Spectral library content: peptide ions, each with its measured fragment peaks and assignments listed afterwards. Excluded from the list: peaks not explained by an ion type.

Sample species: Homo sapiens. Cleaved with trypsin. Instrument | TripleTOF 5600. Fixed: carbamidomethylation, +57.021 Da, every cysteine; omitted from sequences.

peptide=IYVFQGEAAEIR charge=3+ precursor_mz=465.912
84.046:23 imm(E-H2O);86.096:77 imm(L/I);101.070:18 imm(Q);
120.079:51 imm(F);136.075:28 imm(Y);175.117:25 y1;
249.161:41 a2;271.178:23 y2-NH3;277.157:48 b2;
288.202:30 y2;376.229:25 b3;417.246:48 y3;
488.290:100 y4;523.299:25 b4;559.328:87 y5;
670.349:19 y6-H2O;688.370:18 y6;745.392:41 y7;
856.399:21 y8-NH3;873.429:23 y8;1020.519:30 y9
P(correct): 0.99

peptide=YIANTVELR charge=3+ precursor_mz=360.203
86.099:5 imm(L/I);136.077:8 imm(Y);158.094:4 y1-NH3;
175.122:7 y1;216.100:4 int NT;249.163:16 a2;
259.147:3 b2-H2O;268.151:3 y7 3+;269.127:4 int ANT-H2O;
271.182:3 y2-NH3;277.155:11 b2;287.134:6 int ANT;
288.207:22 y2;299.173:2 int IAN;348.186:2 b3;
392.724:2 y7-H2O 2+;399.229:5 y3-H2O;400.224:5 y3-NH3;
417.248:100 y3;462.241:3 b4;516.309:4 y4;
545.264:4 b5-H2O;563.283:23 b5;713.385:3 y6-H2O
P(correct): 0.99

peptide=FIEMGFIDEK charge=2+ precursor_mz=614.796
120.082:48 imm(F);130.087:6 y1-NH3;201.122:10 int ID-CO;
229.116:8 int ID;233.168:100 a2;243.132:10 int IE;
261.158:23 b2;276.156:20 y2;373.169:6 y3-H2O;
390.193:6 b3;465.176:9 int EMGF;504.260:18 y4;
651.343:12 y5;708.357:38 y6;839.390:45 y7;
950.445:17 y8-H2O;968.429:61 y8
P(correct): 0.99